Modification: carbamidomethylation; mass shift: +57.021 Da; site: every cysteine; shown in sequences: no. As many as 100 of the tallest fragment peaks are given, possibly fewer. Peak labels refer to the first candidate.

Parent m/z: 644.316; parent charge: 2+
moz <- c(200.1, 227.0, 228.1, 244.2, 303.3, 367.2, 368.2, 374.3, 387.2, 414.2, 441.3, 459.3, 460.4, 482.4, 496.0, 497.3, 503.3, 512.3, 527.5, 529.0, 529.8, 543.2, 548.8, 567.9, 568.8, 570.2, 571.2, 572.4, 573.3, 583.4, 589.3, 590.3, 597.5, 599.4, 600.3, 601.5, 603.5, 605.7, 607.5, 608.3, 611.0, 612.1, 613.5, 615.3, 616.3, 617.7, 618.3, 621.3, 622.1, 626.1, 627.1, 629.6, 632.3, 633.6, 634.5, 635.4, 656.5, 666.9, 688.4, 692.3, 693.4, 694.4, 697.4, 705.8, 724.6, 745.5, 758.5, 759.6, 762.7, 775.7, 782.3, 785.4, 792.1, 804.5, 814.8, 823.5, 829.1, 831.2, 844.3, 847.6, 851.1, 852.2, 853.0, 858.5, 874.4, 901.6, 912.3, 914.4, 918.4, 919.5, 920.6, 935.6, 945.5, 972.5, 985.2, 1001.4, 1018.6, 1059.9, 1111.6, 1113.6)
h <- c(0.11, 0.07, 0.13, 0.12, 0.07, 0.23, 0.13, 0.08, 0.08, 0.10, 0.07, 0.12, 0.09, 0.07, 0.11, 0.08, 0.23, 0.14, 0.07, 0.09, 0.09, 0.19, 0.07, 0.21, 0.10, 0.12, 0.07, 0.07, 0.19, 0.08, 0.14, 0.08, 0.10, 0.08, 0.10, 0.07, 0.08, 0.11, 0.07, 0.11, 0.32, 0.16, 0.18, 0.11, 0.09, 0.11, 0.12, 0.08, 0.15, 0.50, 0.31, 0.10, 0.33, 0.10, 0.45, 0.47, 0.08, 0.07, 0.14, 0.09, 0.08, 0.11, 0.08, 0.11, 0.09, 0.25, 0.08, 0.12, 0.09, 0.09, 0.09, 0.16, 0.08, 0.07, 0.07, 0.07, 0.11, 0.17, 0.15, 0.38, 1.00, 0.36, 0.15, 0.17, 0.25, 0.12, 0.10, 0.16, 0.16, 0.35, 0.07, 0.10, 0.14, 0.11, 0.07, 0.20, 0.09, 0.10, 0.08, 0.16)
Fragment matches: 303.3 y2 +QR, 374.3 y3 +A, 503.3 y4 +E, 632.3 y5 +E, 745.5 y6 +L, 874.4 y7 +E, 945.5 y8 +A, 573.3 y10(2+) +AE, 414.2 b5, 543.2 b6 +E, 656.5 b7 +L, 785.4 b8 +E, 914.4 b9 +E, 1113.6 b11 +AQ, 635.4 precursor-18(2+)
Possible identities:
  AAAEAELEEAQR	0.99
Mods: none; Chemical formula: C52H86N16O22; Matched intensity: 19%; Bond coverage: 9 of 11; Protein: Laminin subunit alpha-5 (LAMA5, A0A8C0Z4K3); Protein positions: 2210-2221; Protein's organism: Canis lupus; Precursor neutral mass: 1286.617 Da; Residues the ladder does not order: A3-E4

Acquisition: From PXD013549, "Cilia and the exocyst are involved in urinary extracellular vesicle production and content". Taxonomy: Canis lupus familiaris. Recorded for this sample: strain: MDCK; material: extracellular vesicles from conditioned medium; medium: MEM with 5% exosome-depleted FBS; extract: ultracentrifugation pellet, tryptic digest. Digest: trypsin. Which instrument? LTQ Orbitrap Elite. The fragment scans are low resolution (about ±0.5 m/z).